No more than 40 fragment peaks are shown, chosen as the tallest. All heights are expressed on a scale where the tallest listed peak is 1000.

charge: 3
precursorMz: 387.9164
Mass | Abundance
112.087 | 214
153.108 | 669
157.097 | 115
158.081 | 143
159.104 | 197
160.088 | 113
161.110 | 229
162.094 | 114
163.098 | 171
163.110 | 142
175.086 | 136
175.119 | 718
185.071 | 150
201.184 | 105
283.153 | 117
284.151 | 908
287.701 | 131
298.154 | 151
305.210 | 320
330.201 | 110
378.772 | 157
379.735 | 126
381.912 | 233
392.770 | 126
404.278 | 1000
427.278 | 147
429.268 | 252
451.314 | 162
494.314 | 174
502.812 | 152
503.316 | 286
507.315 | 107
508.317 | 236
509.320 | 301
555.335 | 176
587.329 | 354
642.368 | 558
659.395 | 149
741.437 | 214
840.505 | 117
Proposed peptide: [+304.2054]-VVSQLRR
Conf.: fairly high, 95%
Molecular formula: C43[13C]7H92N17[15N]O13
Calculated monoisotopic mass: 1160.7296 Da
Matched intensity: 41%
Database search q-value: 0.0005
Protein: Clathrin heavy chain (CHC, B7G4Y3)
Protein positions: 1445-1451
Protein's organism: Phaeodactylum tricornutum
Observed mass: 1160.727 Da
Peak annotations:
175.119 → y1
659.395 → y5
330.201 → y5^2
379.735 → y6^2
404.278 → b1
494.314 → b6^2
427.278 → y3-17
555.335 → y4-17
642.368 → y5-17
741.437 → y6-17
381.912 → precursor-18^3
112.087 → immonium R-17
305.210 → whole tag

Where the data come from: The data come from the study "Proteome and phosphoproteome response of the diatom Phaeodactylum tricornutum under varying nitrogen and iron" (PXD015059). Material from Phaeodactylum tricornutum was analysed. Digestion enzyme: trypsin. Note that the instrument was LTQ Orbitrap Velos.